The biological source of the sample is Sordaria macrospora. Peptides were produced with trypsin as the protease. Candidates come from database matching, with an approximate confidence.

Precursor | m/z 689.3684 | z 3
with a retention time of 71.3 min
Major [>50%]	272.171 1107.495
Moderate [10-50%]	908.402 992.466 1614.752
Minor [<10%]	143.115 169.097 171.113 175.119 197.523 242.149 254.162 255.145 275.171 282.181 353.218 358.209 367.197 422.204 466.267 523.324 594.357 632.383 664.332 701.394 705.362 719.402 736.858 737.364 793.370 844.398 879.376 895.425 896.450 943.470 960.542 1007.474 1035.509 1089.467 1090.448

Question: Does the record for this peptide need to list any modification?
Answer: Yes - oxidation on M18.

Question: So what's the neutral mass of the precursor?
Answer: It comes to 2065.083 Da, via (m/z − 1.00728) × 3.

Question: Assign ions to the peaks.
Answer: 275.171 = y2 +QK; 422.204 = y3 +M(+15.99); 664.332 = y5 +EL; 793.370 = y6 +E; 908.402 = y7 +D; 1007.474 = y8 +V; 736.858 = y13++; 171.113 = b2 +VA; 242.149 = b3 +A; 523.324 = b6 +PAL; 594.357 = b7 +A; 960.542 = b11; 358.209 = y3-CH4SO; 844.398 = y7-CH4SO; 943.470 = y8-CH4SO; 143.115 = a2

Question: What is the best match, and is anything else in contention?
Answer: VAAPALAPPTAVVDEELM(+15.99)QK
Reliability: 0.99
Other candidates: none